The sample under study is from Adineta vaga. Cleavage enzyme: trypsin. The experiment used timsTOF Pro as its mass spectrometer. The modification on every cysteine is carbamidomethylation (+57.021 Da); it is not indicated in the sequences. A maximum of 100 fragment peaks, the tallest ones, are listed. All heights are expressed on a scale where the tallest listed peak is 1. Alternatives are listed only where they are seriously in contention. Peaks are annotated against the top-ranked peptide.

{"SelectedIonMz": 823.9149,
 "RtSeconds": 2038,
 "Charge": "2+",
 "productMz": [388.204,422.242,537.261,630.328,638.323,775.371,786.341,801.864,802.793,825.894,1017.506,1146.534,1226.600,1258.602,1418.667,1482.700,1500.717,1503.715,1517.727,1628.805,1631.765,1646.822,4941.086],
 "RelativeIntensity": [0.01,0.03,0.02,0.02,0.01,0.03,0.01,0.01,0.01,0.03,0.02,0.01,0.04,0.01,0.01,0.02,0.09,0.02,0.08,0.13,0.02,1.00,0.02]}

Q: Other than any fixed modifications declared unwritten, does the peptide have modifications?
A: No, none.

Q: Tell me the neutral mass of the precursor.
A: The value is 1645.815 Da, the product of (m/z − 1.00728) and 2.

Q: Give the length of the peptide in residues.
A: The peptide has 13 residues.

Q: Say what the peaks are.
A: 422.242 -> y3 +FQK; 537.261 -> y4 +D; 638.323 -> y5 +T; 775.371 -> y6 +H; 1017.506 -> y8 +EL; 1146.534 -> y9 +E; 388.204 -> b3 +KQM; 630.328 -> b5 +IE; 1500.717 -> b12; 1482.700 -> b12-H2O; 1646.822 -> prec

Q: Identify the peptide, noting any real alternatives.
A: {"KQMIEELHTDFQK": 0.99}

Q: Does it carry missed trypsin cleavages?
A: Yes: after K1 (1 in all).